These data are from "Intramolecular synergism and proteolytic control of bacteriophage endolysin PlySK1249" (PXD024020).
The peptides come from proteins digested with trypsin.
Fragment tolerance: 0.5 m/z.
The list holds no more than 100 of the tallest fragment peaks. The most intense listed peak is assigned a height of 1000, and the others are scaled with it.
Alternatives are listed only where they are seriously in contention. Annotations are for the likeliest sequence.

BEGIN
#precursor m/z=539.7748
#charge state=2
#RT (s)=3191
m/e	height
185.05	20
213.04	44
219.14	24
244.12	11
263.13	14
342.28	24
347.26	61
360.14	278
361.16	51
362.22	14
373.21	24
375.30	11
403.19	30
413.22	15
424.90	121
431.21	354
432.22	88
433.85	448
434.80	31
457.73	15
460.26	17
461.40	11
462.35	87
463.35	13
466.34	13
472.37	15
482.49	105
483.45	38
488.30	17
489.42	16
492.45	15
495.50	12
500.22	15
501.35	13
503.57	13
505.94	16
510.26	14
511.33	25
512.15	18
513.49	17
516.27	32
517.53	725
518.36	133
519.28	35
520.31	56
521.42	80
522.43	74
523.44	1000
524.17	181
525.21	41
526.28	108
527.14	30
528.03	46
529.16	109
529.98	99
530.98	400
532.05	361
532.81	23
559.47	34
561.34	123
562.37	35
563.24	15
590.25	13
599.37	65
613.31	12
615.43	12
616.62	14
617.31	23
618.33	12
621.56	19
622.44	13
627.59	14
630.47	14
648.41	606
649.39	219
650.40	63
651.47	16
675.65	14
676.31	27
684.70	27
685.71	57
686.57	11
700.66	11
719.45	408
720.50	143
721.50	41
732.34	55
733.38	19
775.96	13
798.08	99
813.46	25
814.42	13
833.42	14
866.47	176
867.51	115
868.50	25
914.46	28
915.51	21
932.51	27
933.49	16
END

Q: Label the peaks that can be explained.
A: {"y3+": 347.26, "y4+": 462.35, "y5+": 561.34, "y6+": 648.41, "y7+": 719.45, "y8+": 866.47, "y8++": 433.85, "y9++": 482.49, "b2+": 213.04, "b3+": 360.14, "b4+": 431.21, "b6+": 617.31, "b7+": 732.34, "b9+": 932.51, "y8-H2O++": 424.90, "b3-H2O+": 342.28, "b6-H2O+": 599.37, "b9-H2O+": 914.46, "a4+": 403.19, "precursor-H2O++": 530.98, "b3+ iso1": 361.16, "b4+ iso1": 432.22, "y4+ iso1": 463.35, "y5+ iso1": 562.37, "y6+ iso1": 649.39, "y7+ iso1": 720.50, "b7+ iso1": 733.38, "y8+ iso1": 867.51, "b9-H2O+ iso1": 915.51, "b9+ iso1": 933.49}

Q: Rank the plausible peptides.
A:
1. DPFASVDSIK | 99%

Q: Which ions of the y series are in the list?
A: y3, y4, y5, y6, y7, y8 and y9.

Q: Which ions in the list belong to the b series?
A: b2, b3, b4, b6, b7 and b9.

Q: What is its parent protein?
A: Protein B (P09879, Streptococcus agalactiae), residues 120 to 129; it is shared, with other genes numbering 7.

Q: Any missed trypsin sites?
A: Missed cleavages: none.